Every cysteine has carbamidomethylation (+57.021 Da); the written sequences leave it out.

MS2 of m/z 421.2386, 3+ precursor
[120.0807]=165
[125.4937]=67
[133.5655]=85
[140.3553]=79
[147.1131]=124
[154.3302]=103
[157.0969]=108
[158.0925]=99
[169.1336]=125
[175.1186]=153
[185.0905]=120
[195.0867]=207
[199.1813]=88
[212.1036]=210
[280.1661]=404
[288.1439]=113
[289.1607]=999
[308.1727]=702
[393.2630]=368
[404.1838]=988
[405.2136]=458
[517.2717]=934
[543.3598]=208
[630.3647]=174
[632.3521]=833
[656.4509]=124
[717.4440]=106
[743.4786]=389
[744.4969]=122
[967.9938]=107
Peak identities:
  175.1186 y1 +R
  289.1607 y3 +GG
  404.1838 y4 +D
  517.2717 y5 +L
  630.3647 y6 +L
  195.0867 b2 +HG
  308.1727 b3 +L
  632.3521 b6 +IPN
  158.0925 y1-NH3
  212.1036 int. PN
Call: HGLIPNLLDGGR, near certain, 99%
Modified residues: none; Chemical formula: C55H92N18O16; Calculated mass: 1260.6939 Da; Matched intensity: 60%; Bond coverage: 7 of 11; Protein's organism: Trichoplusia ni; Neutral mass: 1260.694 Da; Stretches of unproven order: H1-G2, I4-N6

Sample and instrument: Species listed for the study: Spodoptera frugiperda and Trichoplusia ni. Experimental condition: strain: High Five; material: cells; extract: tryptic peptides, high pH reversed-phase prefractionated; method: MaxQuant Andromeda peak list, HCD FTMS. enzyme=trypsin. These are deconvoluted peaks, so an ion of higher charge, the precursor included, can appear at its 1+ m/z.